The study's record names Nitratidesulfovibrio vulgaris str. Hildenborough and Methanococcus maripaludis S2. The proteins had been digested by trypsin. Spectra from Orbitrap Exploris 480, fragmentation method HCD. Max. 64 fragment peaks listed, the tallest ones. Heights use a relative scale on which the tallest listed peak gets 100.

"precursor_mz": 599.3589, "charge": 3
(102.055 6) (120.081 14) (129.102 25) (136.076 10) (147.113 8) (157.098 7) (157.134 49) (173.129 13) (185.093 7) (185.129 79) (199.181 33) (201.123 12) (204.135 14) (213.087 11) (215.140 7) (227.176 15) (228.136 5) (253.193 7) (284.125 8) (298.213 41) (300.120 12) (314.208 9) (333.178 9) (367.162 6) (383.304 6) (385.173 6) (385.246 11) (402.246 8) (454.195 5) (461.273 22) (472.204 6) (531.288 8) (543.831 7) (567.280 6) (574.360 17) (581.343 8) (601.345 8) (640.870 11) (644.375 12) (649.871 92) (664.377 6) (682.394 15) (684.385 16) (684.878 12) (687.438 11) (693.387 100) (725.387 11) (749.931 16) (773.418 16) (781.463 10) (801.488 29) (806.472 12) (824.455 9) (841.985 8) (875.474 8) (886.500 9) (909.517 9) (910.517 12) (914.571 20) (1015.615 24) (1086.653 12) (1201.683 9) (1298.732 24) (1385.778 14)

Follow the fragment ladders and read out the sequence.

Precursor m/z 599.3589, charge 3+, neutral mass 1795.055 Da.

y ions read from the C-terminal end; the starting point is water plus a proton (19.018):
y1 147.113: +128.095 = K
y2 204.135: +57.022 = G
y3 333.178: +129.043 = E
y4 461.273: +128.095 = K
y5 574.360: +113.087 = L/I
y6 687.438: +113.078 = L/I
y7 801.488: +114.050 = N
y8 914.571: +113.083 = L/I
y9 1015.615: +101.044 = T
y10 1086.653: +71.038 = A
y11 1201.683: +115.030 = D
y12 1298.732: +97.049 = P
y13 1385.778: +87.046 = S
Whole peptide (MH+) minus the last y ion: 410.28 = residues left unassigned

From the N-terminus, the b series, with one proton (1.007) as its origin:
b2 185.129: +184.122 = a gap that may be A + L/I (this step gives no order)
b3 298.213: +113.084 = L/I

From b 298.213, y 1385.778 and the neutral mass: 113.08 = L/I

So far the sequence reads {184.122}LLSPDATLNLLKEGK, with masses in place of the unread parts. Read L as L or I.

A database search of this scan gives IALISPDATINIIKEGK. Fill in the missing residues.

184.122 = IA (calculated 184.121)
The whole peptide comes to 1795.046 Da, against 1795.055 measured.

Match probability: 99%
Identified fragments: 147.11 [y1], 204.14 [y2], 333.18 [y3], 461.27 [y4], 574.36 [y5], 687.44 [y6], 801.49 [y7], 914.57 [y8], 1015.62 [y9], 1086.65 [y10], 543.83 [y10^2+], 1201.68 [y11], 601.35 [y11^2+], 1298.73 [y12], 649.87 [y12^2+], 1385.78 [y13], 693.39 [y13^2+], 749.93 [y14^2+], 806.47 [y15^2+], 841.99 [y16^2+], 185.13 [b2], 298.21 [b3], 129.10 [y1-H2O], 640.87 [y12-H2O^2+], 684.39 [y13-H2O^2+], 684.88 [y13-NH3^2+], 157.13 [a2], 157.10 [SP-CO internal], 173.13 [IS-CO internal], 185.09 [SP internal], 199.18 [LI-CO internal], 201.12 [IS internal], 213.09 [PD internal], 215.14 [TI internal], 227.18 [LI internal], 228.14 [IN internal], 284.13 [PDA internal], 300.12 [SPD internal], 314.21 [LIS internal], 385.17 [PDAT internal], 385.25 [ALIS internal], 102.06 [immonium E]